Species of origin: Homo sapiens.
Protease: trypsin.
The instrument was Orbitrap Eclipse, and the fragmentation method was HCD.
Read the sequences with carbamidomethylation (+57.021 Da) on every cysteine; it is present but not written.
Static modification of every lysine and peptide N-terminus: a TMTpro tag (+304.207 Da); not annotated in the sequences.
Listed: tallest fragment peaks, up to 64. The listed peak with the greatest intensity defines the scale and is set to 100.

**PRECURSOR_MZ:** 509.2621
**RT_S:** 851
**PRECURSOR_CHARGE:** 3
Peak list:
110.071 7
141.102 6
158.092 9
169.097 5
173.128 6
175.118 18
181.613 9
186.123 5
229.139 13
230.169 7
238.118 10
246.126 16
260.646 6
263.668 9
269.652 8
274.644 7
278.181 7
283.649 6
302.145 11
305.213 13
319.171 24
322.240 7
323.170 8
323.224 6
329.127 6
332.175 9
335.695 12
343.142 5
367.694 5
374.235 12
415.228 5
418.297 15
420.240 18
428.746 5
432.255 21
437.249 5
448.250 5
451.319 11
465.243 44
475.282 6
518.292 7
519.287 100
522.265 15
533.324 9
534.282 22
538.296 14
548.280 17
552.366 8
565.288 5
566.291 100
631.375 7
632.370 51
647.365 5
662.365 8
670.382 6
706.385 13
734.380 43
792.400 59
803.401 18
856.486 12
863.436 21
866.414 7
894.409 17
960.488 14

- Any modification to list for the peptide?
  No modification to report.

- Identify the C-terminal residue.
  Arginine (R).

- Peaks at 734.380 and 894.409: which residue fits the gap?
  Between the peaks lies a gap of 160.029, matching cysteine (C) with carbamidomethylation, for which the residue mass is 160.031.

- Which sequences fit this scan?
  CTPACISLGSR (prob. 0.99)

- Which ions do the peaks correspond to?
  175.118 y1
319.171 y3
432.255 y4
519.287 y5
632.370 y6
792.400 y7
863.436 y8
960.488 y9
465.243 b1
566.291 b2
734.380 b4
894.409 b5
158.092 y1-17
302.145 y3-17
415.228 y4-17
522.265 y10-18^2
548.280 b2-18
437.249 a1
538.296 a2
706.385 a4
866.414 a5
141.102 int PA-28
169.097 int PA
329.127 int PAC
305.213 cleaved tag

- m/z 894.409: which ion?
  Assignment for m/z 894.409: b5, i.e. the first 5 residues (CTPAC), charge 1+.

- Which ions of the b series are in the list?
  b1, b2, b4 and b5.